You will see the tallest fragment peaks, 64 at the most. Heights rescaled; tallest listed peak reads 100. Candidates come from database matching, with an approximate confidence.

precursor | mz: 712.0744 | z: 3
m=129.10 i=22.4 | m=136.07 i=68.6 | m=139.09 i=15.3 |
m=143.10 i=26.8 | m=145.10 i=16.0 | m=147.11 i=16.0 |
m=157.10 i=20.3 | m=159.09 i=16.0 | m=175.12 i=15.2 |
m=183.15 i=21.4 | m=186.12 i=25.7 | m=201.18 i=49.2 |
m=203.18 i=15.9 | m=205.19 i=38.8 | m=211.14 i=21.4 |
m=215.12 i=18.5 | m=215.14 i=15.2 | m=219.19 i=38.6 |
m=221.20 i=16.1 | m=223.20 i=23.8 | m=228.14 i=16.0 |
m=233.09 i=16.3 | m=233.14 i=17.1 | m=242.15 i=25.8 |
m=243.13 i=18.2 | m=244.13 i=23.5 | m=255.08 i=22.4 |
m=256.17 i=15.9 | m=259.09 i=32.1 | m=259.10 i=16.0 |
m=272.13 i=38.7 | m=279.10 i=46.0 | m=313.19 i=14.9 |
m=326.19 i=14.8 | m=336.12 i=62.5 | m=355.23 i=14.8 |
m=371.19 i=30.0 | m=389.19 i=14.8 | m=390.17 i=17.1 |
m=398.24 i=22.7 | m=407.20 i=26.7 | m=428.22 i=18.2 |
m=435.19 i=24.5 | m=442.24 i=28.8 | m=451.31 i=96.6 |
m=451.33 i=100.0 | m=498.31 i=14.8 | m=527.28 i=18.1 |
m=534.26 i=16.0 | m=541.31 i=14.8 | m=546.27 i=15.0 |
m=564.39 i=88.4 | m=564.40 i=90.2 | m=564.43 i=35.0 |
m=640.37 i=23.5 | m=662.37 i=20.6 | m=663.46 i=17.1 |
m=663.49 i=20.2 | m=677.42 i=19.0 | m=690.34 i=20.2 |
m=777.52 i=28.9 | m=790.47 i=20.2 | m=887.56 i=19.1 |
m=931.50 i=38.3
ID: YDGVVGVLGAIEAINVLK[iTRAQ8plex] (80%)
Assigned peaks: 136.07 is immonium Y, 242.15 is int(LGA), 279.10 is b2, 313.19 is int(GVVG), 336.12 is b3, 398.24 is int(AINV), 428.22 is int(EAIN), 435.19 is b4, 534.26 is b5, 564.40 is y2, 690.34 is b7, 777.52 is y4, 931.50 is b10

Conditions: Taxon: Arachis hypogaea. The digesting enzyme was trypsin. Source instrument: TripleTOF 5600.